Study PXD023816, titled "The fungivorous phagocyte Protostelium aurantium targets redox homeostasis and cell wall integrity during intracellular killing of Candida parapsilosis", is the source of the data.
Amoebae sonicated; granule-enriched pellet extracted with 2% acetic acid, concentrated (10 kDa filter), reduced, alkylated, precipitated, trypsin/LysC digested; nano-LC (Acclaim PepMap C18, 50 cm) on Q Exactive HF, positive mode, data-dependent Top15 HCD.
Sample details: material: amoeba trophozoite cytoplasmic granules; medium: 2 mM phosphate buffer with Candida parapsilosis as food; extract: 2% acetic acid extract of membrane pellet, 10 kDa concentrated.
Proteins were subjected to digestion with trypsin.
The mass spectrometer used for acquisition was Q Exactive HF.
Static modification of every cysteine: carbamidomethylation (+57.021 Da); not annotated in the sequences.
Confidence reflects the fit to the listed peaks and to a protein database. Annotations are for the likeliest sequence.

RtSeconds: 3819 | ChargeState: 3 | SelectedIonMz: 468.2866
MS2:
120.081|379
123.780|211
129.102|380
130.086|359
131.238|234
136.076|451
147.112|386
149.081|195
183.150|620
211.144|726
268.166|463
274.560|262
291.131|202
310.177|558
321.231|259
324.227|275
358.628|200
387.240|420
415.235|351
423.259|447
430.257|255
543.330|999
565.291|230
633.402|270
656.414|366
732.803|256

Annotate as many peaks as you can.
y_1	147.11
y_2	310.18
y_3	423.26
y_5	633.40
b_5	543.33
b_6	656.41
y_1-H2O	129.10
y_1-NH3	130.09
b_3-H2O	321.23
int PL-CO	183.15
int PL	211.14
int PLG	268.17
int PLL	324.23
int PLGF	415.24
F immonium	120.08
Y immonium	136.08

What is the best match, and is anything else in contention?
KPLGFINPLLYK - 99%

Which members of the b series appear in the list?
b5 and b6.

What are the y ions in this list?
y1, y2, y3 and y5.